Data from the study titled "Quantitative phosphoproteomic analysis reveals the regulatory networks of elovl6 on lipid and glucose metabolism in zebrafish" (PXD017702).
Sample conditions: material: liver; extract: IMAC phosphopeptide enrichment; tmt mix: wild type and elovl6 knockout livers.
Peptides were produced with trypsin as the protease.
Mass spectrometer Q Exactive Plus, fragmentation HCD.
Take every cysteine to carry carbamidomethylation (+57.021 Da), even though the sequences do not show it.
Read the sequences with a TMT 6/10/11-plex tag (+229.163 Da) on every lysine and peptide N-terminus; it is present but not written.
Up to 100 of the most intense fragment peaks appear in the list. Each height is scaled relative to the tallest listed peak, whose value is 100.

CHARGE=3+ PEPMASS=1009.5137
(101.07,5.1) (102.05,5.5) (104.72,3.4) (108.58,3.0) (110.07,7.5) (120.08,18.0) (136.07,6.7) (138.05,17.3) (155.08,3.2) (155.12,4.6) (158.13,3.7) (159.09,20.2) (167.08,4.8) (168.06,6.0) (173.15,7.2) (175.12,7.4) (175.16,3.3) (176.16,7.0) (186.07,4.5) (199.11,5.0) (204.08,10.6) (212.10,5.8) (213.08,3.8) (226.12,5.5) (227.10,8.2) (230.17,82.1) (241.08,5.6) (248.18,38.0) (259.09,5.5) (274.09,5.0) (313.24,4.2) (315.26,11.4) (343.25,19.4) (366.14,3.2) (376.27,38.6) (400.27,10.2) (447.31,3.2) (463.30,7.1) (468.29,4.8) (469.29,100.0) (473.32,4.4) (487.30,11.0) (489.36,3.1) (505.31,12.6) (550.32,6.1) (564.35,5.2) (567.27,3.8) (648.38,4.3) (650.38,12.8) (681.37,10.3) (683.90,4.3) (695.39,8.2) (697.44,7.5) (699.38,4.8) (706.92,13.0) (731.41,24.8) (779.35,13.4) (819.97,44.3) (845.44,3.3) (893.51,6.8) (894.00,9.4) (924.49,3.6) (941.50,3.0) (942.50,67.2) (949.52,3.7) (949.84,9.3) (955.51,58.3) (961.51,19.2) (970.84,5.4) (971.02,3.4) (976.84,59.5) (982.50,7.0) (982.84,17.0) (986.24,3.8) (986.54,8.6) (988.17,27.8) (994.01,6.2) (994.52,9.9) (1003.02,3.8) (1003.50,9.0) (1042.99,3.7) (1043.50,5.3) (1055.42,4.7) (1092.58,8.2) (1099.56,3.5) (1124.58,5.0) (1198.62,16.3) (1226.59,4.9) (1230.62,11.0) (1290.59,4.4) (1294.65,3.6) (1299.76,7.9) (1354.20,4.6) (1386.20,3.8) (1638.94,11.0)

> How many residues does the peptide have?
It contains 19 residues.

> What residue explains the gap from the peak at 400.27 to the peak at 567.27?
That is a gap of 167.00, so it matches serine (S) with phosphorylation (residue mass 167.00).

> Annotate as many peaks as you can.
376.27: y1; 505.31: y2; 731.41: y4; 845.44: y5; 942.50: y6; 1299.76: y7; 650.38: y7++; 706.92: y8++; 1638.94: y10; 819.97: y10++; 986.54: y12++; 1124.58: y14++; 1230.62: y16++; 343.25: b1; 400.27: b2; 567.27: b3; 779.35: b5; 1055.42: b7; 487.30: y2-H2O; 924.49: y6-H2O; 1092.58: y14-CH4SO++; 1198.62: y16-CH4SO++; 469.29: b3-H3PO4; 681.37: b5-H3PO4; 1290.59: b9-H3PO4; 994.01: b13-H3PO4++; 1099.56: b15-H3PO4++; 315.26: a1; 976.84: p-H3PO4+++; 988.17: p-CH4SO+++; 1003.50: p-H2O+++; 199.11: int. PE-CO; 212.10: int. PN; 213.08: int. PD; 227.10: int. PE; 241.08: int. EE-H2O; 259.09: int. EE; 697.44: int. PEIK; 102.05: imm(E); 120.08: imm(F); 159.09: imm(W); 230.17: intact tag; 994.52: b13-H3PO4++ isotope

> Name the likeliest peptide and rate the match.
LGS[+79.9663]PDM[+15.9949]EWFPEIKPNPEEK
Certainty: very strong, 99%

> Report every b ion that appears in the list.
b1, b2, b3, b5 and b7.